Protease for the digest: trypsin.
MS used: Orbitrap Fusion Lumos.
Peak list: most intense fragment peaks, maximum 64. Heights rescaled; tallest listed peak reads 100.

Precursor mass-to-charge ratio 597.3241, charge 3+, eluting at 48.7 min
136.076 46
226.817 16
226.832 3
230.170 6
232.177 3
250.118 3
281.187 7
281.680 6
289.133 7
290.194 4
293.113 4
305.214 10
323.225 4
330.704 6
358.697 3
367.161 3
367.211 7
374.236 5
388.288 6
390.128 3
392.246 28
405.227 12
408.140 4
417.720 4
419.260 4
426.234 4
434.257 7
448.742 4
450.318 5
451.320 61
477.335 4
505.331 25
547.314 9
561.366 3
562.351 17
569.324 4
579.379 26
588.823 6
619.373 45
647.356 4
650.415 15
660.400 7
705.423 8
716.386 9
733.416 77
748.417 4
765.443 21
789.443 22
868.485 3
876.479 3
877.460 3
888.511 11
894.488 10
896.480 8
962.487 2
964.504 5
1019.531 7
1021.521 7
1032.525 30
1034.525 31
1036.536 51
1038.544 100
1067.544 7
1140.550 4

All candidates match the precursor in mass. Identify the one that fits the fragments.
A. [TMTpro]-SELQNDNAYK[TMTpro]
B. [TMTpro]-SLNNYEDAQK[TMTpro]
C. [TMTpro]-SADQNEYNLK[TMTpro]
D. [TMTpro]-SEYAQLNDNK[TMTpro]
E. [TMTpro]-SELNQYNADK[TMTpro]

Select B ([TMTpro]-SLNNYEDAQK[TMTpro]). How many b and y ions match? 3 for A, 12 for B, 2 for C, 2 for D and 4 for E.

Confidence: firm
Assignments:
451.320 y_1
579.379 y_2
290.194 y_2^2
650.415 y_3
765.443 y_4
894.488 y_5
392.246 b_1
505.331 b_2
619.373 b_3
733.416 b_4
896.480 b_5
1140.550 b_7
561.366 y_2-18
562.351 y_2-17
281.680 y_2-17^2
748.417 y_4-17
876.479 y_5-18
877.460 y_5-17
716.386 b_4-17
477.335 a_2
705.423 a_4
868.485 a_5
293.113 internal YE
390.128 internal YED-18
408.140 internal YED
136.076 immonium Y
305.214 cleaved tag